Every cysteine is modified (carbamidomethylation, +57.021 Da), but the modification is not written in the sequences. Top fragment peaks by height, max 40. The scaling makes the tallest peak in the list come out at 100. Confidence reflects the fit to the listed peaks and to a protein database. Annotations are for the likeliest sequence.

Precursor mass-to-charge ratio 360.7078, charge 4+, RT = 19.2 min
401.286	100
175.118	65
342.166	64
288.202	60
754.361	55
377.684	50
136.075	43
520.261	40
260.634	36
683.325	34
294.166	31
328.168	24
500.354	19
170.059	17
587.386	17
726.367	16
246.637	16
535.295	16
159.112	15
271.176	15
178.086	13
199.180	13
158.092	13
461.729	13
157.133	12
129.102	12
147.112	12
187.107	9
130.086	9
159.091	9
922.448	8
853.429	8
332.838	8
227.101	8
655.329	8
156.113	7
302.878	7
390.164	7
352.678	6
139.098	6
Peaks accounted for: 175.12 is y1 +R | 288.20 is y2 +L | 401.29 is y3 +L | 500.35 is y4 +V | 587.39 is y5 +S | 294.17 is b2 +RH | 520.26 is b4 +PE | 260.63 is b4 2+ | 683.33 is b5 +Y | 342.17 is b5 2+ | 754.36 is b6 +A | 377.68 is b6 2+ | 853.43 is b7 +V | 158.09 is y1-NH3 | 271.18 is y2-NH3 | 187.11 is b3-H2O 2+ | 922.45 is b8-H2O | 461.73 is b8-H2O 2+ | 655.33 is a5 | 726.37 is a6 | 227.10 is internal PE | 390.16 is internal PEY | 136.08 is imm(Y)
Peptide: RHPEYAVSVLLR
Match confidence: confident
Also possible: none found
Elemental formula: C65H106N20O17 | Theoretical neutral mass: 1438.8045 Da | Precursor error: -1.7 ppm | Matched intensity: 78% | Backbone bonds with an ion: 9 of 11 | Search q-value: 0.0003 | Source protein: Albumin (ALB, P02769) | Species: Bos taurus

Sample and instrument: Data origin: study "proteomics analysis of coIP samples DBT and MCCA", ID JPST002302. The specimen is from Mus musculus. Experimental condition: treatment: anti-MCCA antibody pull-down. Digestion of the proteins employed trypsin. Fragmentation: HCD; instrument: Q Exactive.